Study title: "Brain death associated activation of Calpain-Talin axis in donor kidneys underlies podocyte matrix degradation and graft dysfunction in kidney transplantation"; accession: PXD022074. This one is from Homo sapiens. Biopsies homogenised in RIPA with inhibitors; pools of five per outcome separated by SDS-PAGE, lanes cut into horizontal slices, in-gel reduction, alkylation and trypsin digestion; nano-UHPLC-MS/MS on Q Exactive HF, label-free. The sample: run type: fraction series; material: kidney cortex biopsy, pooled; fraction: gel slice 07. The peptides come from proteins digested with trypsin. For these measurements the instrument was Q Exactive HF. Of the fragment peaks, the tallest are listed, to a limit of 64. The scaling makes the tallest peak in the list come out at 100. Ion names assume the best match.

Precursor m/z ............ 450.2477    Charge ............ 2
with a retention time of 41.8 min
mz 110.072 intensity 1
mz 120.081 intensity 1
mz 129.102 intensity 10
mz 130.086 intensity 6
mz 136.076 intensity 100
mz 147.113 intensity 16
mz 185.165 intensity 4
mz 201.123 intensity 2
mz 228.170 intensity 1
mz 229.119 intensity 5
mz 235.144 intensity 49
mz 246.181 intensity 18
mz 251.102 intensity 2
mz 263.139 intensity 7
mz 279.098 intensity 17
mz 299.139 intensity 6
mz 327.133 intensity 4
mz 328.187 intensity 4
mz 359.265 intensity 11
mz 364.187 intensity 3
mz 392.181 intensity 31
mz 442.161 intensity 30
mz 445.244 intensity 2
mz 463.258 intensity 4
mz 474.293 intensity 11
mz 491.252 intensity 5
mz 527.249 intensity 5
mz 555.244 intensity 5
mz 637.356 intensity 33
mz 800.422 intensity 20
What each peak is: 147.113: y1 +K, 246.181: y2 +V, 359.265: y3 +L, 474.293: y4 +D, 637.356: y5 +Y, 800.422: y6 +Y, 263.139: b2 +VY, 129.102: y1-18, 130.086: y1-17, 228.170: y2-18, 235.144: a2, 201.123: int(DL-28), 229.119: int(DL), 251.102: int(YD-28), 279.098: int(YD), 299.139: int(YY-28), 327.133: int(YY), 328.187: int(DLV), 392.181: int(YDL), 442.161: int(YYD), 491.252: int(YDLV), 555.244: int(YYDL), 136.076: immonium Y
Proposed peptide: VYYDLVK, 99%
Mods: none | Precursor mass error: +0.9 ppm | Explained intensity: 95% | Cleavages seen: 6 of 6 | Protein match: 2-oxoglutarate dehydrogenase-like, mitochondrial (OGDHL, Q9ULD0) | Organism: Homo sapiens